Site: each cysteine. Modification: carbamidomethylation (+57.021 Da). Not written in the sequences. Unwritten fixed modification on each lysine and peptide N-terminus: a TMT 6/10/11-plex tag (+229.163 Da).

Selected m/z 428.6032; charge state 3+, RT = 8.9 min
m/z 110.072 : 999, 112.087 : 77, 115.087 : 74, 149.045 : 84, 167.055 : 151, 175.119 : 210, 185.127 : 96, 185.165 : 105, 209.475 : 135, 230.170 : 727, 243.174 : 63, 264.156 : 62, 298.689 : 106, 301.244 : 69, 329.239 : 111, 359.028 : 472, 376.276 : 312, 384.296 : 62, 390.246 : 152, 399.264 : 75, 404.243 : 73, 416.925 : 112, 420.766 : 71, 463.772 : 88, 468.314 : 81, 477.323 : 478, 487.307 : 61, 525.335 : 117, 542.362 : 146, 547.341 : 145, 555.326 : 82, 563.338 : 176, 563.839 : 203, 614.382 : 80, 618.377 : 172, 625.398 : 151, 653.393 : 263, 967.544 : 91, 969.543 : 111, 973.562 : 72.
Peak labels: 110.07 (imm. H), 112.09 (imm. R-NH3), 230.17 (tag ion), 243.17 (b2²⁺), 298.69 (y3-H2O²⁺), 301.24 (a1), 329.24 (b1), 376.28 (y1), 404.24 (b5²⁺), 468.31 (b2-NH3), 477.32 (y2), 525.34 (b3-NH3), 542.36 (b3), 614.38 (y3), 653.39 (b4-NH3)
Peptide candidates:
  VRGQHTK - confident, 99%
Formula: C50[13C]8H100N16[15N]2O14 | Monoisotopic mass: 1282.7875 Da | Precursor mass error: +0.2 ppm | Share of listed intensity explained: 54% | Bonds covered: 6 of 6 | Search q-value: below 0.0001 | Protein's organism: Homo sapiens | Observed mass: 1282.788 Da | Order not shown by the fragments: none

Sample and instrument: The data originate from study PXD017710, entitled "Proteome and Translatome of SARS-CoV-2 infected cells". Taxonomy: Homo sapiens. The protein sample was treated with trypsin for digestion. How were the spectra acquired? On Q Exactive HF, using HCD.